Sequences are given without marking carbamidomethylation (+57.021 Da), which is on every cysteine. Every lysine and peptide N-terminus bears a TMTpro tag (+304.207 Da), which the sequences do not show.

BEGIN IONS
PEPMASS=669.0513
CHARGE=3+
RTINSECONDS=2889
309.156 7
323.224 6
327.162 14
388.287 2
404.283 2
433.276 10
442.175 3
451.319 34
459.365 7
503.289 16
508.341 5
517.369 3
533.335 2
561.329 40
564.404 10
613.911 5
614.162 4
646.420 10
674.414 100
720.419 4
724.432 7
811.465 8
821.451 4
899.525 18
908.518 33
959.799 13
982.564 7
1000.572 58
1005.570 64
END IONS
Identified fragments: b3 (674.414) | y6 (1005.570) | b6 (1000.572) | b2 (561.329) | y1 (451.319) | y5 (908.518) | b5 (899.525) | y6++ (503.289) | y2 (564.404) | a3 (646.420) | b1 (433.276) | y4 (811.465) | y3 (724.432) | b6-H2O (982.564) | PPSC internal (442.175) | a2 (533.335)
Top hit: QQLPQTPPSCLK
Conf.: very high, 99%
Not ruled out: none close
Chemical formula: C76[13C]14H151N19[15N]4O25S
Precursor error: -0.1 ppm
Share of listed intensity explained: 85%
Backbone bonds with an ion: 10 of 11
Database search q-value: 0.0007
Species: Homo sapiens
Observed mass: 2004.132 Da

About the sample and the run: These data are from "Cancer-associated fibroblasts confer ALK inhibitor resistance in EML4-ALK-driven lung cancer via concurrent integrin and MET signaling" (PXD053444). Sampled organism(s): Homo sapiens. The protein sample was treated with trypsin for digestion. Data acquired on Q Exactive.